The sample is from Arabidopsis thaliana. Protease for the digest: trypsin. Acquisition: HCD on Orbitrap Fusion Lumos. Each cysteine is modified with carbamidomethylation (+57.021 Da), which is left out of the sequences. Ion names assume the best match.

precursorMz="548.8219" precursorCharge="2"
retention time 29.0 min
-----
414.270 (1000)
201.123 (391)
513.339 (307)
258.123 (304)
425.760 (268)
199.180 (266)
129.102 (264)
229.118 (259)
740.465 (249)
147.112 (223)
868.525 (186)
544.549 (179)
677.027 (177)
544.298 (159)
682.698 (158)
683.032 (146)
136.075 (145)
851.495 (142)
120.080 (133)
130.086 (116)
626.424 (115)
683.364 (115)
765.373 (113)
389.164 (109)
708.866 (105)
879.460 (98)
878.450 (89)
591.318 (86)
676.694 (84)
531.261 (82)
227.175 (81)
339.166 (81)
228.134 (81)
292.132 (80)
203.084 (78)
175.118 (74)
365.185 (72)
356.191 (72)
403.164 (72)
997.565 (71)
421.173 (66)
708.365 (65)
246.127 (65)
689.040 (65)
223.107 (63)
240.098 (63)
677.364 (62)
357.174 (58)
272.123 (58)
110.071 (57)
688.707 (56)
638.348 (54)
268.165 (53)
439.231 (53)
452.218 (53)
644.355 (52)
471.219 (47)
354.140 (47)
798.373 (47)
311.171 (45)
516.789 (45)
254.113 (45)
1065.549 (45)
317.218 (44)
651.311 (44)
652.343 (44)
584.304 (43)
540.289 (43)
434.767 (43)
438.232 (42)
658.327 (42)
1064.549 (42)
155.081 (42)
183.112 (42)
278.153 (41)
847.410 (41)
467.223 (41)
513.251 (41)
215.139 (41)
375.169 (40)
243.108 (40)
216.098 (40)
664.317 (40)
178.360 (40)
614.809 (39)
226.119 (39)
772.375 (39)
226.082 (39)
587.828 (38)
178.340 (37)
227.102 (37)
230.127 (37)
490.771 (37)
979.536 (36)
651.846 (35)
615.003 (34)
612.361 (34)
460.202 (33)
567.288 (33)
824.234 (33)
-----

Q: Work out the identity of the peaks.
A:
mz,ion
147.112,y(1)
317.218,y(3)
414.270,y(4)
513.339,y(5)
626.424,y(6)
740.465,y(7)
868.525,y(8)
434.767,y(8)++
997.565,y(9)
229.118,b(2)
357.174,b(3)
471.219,b(4)
584.304,b(5)
129.102,y(1)-H2O
130.086,y(1)-NH3
851.495,y(8)-NH3
490.771,y(9)-NH3++
339.166,b(3)-H2O
201.123,a(2)
268.165,internal PGI
356.191,internal QNI

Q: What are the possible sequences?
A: VEQNIVPGIK (confidence 99%)

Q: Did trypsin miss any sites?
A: No missed sites.

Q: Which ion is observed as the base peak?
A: The ion y(4) gives the peak at m/z 414.270; it corresponds to the last 4 residues (PGIK), charge 1+.